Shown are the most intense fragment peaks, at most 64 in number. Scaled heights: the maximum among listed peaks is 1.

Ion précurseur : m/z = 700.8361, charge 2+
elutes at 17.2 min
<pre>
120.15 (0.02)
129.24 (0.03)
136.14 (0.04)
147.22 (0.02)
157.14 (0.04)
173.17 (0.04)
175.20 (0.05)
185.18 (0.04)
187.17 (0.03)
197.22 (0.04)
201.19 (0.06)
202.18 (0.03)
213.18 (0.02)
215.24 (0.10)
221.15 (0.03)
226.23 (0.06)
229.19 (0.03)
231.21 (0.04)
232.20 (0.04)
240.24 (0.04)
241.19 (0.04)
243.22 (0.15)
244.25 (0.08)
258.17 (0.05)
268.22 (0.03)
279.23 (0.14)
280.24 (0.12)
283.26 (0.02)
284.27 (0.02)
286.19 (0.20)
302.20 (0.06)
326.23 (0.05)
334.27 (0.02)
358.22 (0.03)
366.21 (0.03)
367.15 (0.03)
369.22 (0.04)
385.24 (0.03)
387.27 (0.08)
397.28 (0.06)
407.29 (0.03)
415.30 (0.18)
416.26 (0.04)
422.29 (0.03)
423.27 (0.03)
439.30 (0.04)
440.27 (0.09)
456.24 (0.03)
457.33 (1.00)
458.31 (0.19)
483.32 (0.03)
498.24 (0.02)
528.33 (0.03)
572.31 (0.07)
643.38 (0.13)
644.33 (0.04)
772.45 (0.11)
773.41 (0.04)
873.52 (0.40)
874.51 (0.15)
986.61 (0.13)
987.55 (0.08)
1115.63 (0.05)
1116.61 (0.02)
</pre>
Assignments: 457.33 (y4) | 873.52 (y8) | 286.19 (b3) | 458.31 (y4+i) | 415.30 (b4) | 874.51 (y8+i) | 986.61 (y9) | 643.38 (y6) | 772.45 (y7) | 215.24 (y2-NH3) | 440.27 (y4-NH3) | 387.27 (a4) | 987.55 (y9+i) | 572.31 (y5) | 397.28 (b4-H2O) | 1115.63 (y10) | 258.17 (a3) | 175.20 (y1) | 773.41 (y7+i) | 439.30 (y4-H2O) | 232.20 (y2) | 173.17 (b2) | 157.14 (y1-H2O) | 644.33 (y6+i) | 416.26 (b4+i) | 268.22 (b3-H2O) | 528.33 (b5) | 1116.61 (y10+i)
Sequence: GDIEITEADPQGR
ID confidence: secure, 99%
Mods: none
Chemical formula: C57H93N17O24
Precursor error: -0.2 ppm
Intensity explained: 69%
Bond coverage: 10 of 12
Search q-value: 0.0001
From protein: Lamin-C isoform X1 (LOC413222, A0A7M7IPV2)
Residues: 454-466
Observed mass: 1399.658 Da

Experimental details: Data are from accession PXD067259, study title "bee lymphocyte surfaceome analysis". The specimen is from Apis mellifera. Protease used: trypsin. Instrument: Orbitrap Exploris 240, HCD. Fragments were measured at unit resolution, so match them within 0.5 m/z.